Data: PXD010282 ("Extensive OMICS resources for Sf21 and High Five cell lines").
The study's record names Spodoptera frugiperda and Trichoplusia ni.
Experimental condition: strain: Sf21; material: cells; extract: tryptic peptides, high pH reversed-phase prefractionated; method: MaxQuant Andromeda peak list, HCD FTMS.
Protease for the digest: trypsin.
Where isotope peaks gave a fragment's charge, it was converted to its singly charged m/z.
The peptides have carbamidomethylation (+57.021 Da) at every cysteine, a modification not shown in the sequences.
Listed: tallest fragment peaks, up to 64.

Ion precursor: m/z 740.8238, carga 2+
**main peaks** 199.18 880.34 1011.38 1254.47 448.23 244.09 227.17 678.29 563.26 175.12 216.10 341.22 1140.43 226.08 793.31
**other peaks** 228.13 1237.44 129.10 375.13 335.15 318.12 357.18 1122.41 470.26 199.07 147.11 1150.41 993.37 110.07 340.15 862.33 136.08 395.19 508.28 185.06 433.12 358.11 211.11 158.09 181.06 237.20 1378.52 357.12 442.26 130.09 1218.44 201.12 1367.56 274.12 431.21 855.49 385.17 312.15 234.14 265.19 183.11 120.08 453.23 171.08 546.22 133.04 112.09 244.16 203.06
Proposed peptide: LINEMSDDDLCR
Confidence: very high, 99%
Chemical formula: C58H97N17O24S2
Labelled peaks: 199.18 is a2, 880.34 is y7, 1011.38 is y8, 1254.47 is y10, 448.23 is y3, 244.09 is int(NE), 227.17 is b2, 678.29 is y5, 563.26 is y4, 175.12 is y1, 216.10 is int(NE-CO), 341.22 is b3, 1140.43 is y9, 226.08 is int(NE-H2O), 793.31 is y6, 228.13 is int(IN), 1237.44 is y10-NH3, 375.13 is int(NEM), 335.15 is y2, 318.12 is y2-NH3, 357.18 is int(INE), 1122.41 is y9-H2O, 470.26 is b4, 993.37 is y8-H2O, 862.33 is y7-H2O, 185.06 is int(SD-H2O), 433.12 is int(SDDD), 158.09 is y1-NH3, 357.12 is int(NEM-H2O), 442.26 is a4, 1367.56 is y11, 274.12 is int(LC), 431.21 is y3-NH3, 453.23 is b4-NH3, 133.04 is Imm-C(cam), 112.09 is Imm-R-NH3, 203.06 is int(SD)